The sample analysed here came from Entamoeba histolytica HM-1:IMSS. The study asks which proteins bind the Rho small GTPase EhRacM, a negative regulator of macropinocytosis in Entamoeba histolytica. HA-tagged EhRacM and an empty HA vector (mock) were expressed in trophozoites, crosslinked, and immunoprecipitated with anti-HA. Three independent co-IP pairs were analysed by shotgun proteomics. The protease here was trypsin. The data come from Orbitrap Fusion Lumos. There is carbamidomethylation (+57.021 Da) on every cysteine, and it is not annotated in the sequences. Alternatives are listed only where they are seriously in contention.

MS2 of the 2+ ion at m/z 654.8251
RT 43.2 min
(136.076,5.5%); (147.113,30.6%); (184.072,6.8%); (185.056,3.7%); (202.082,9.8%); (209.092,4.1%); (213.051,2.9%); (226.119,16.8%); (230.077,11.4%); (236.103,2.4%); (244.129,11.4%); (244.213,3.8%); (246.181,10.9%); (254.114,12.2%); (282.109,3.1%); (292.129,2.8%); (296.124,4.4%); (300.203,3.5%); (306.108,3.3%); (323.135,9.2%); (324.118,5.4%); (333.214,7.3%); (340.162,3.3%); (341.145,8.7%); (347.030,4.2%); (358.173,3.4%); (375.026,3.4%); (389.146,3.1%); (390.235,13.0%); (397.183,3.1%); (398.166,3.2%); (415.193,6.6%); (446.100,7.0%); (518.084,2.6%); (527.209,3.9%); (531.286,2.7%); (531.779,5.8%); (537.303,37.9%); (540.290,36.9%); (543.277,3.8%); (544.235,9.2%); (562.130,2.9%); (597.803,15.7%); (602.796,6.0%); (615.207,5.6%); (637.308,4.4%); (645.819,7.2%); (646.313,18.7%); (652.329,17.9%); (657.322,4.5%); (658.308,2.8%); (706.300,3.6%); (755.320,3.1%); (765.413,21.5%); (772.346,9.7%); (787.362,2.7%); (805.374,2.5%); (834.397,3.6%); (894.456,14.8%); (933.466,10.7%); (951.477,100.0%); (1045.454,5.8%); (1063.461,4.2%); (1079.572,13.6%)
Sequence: NDKGEIDFGSVK
Estimated probability: 99%
Next best: none
Mods: none
Mass error: -0.1 ppm
Matched intensity: 77%
Cleavages seen: 11 of 11
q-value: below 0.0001
Source protein: 40S ribosomal protein S11, putative (EHI_155410, C4LW92)
Taxon: Entamoeba histolytica
Order not shown by the fragments: none
Fragment matches: 147.113 is y(1) | 246.181 is y(2) | 333.214 is y(3) | 390.235 is y(4) | 537.303 is y(5) | 652.329 is y(6) | 765.413 is y(7) | 894.456 is y(8) | 951.477 is y(9) | 1079.572 is y(10) | 540.290 is y(10)++ | 597.803 is y(11)++ | 230.077 is b(2) | 358.173 is b(3) | 415.193 is b(4) | 544.235 is b(5) | 657.322 is b(6) | 772.346 is b(7) | 1063.461 is b(10) | 933.466 is y(9)-H2O | 531.286 is y(10)-H2O++ | 531.779 is y(10)-NH3++ | 213.051 is b(2)-NH3 | 340.162 is b(3)-H2O | 341.145 is b(3)-NH3 | 397.183 is b(4)-H2O | 398.166 is b(4)-NH3 | 527.209 is b(5)-NH3 | 755.320 is b(7)-NH3 | 1045.454 is b(10)-H2O | 202.082 is a(2) | 645.819 is parent-H2O++ | 646.313 is parent-NH3++ | 244.129 is int DK | 292.129 is int FGS